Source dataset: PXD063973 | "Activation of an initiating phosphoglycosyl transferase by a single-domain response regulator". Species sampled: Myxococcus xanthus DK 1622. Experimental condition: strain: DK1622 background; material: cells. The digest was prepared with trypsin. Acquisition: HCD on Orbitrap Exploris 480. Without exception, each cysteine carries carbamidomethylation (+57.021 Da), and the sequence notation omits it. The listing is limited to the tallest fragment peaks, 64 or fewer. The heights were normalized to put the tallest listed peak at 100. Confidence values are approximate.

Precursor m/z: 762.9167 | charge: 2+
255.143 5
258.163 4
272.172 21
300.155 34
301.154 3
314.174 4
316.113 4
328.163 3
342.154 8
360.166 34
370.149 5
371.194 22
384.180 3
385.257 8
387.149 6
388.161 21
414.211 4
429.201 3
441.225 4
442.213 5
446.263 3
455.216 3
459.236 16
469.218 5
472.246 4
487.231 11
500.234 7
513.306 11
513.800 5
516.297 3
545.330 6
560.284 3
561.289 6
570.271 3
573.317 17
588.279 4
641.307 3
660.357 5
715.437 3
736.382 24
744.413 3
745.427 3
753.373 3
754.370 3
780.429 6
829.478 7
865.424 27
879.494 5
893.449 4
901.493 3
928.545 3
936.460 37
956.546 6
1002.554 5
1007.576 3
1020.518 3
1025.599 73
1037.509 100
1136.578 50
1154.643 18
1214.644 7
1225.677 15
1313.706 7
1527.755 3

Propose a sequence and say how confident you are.
DALAEPVNGIVEAVK
Reliability: high

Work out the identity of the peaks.
- y10, 1025.599
- b3, 300.155
- b4, 371.194
- y11, 1154.643
- y12, 1225.677
- y10^2+, 513.306
- y8, 829.478
- b5, 500.234
- y5, 545.330
- y4, 446.263
- y7, 715.437
- y9, 928.545
- y10-18, 1007.576
Further peaks fit a co-eluting peptide: GSGWVTAEYGMLPR (2+), giving y2 272.172, y3 385.257, b4 388.161, b5 487.231, y4 516.297, y5 573.317, b6 588.279, y6 736.382, y7 865.424, y8 936.460, y9 1037.509, y10 1136.578